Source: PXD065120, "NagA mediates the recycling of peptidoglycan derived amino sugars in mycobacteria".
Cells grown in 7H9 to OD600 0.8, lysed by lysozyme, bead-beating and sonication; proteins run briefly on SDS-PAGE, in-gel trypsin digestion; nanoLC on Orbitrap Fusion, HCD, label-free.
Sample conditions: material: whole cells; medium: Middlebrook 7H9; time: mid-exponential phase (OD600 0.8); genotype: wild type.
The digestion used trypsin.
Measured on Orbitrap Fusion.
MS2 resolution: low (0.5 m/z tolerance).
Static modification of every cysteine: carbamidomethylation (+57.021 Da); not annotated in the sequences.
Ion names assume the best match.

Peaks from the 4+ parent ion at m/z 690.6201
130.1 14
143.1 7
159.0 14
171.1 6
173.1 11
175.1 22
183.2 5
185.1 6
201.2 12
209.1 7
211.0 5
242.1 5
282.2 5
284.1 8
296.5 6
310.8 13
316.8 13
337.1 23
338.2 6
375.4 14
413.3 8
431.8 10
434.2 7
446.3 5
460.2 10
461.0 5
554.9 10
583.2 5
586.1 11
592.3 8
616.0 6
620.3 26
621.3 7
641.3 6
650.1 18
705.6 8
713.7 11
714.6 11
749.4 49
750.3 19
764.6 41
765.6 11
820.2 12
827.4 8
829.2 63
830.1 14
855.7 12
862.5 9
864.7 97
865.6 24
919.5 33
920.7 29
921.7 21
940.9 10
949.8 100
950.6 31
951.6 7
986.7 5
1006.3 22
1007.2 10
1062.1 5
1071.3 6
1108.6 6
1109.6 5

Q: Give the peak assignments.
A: {"y1 +R": 175.1, "y3 +RD": 446.3, "y10++": 586.1, "y11++ +Q": 650.1, "y13++ +TQ": 764.6, "y14++ +E": 829.2, "y15++ +A": 864.7, "y17++ +GL": 949.8, "y18++ +L": 1006.3, "b2 +HA": 209.1, "b4 +GA": 337.1, "b5 +P": 434.2, "b6 +W": 620.3, "b6++": 310.8, "b7 +E": 749.4, "b7++": 375.4, "b8 +L": 862.5, "b8++": 431.8, "b9 +G": 919.5, "b9++": 460.2, "y14-H2O++": 820.2, "y15-H2O++": 855.7, "a6": 592.3, "imm. W": 159.0, "b6 isotope": 621.3, "b7 isotope": 750.3}

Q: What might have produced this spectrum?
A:
  HAGAPWELGLAETQQTLLLNGLRDR	0.99

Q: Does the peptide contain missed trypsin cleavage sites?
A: Yes; the enzyme missed 1, after R23.

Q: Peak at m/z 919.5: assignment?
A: The signal at m/z 919.5 corresponds to b9, namely the first 9 residues (HAGAPWELG), charge 1+.

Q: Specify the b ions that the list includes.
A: b2, b4, b5, b6, b7, b8 and b9.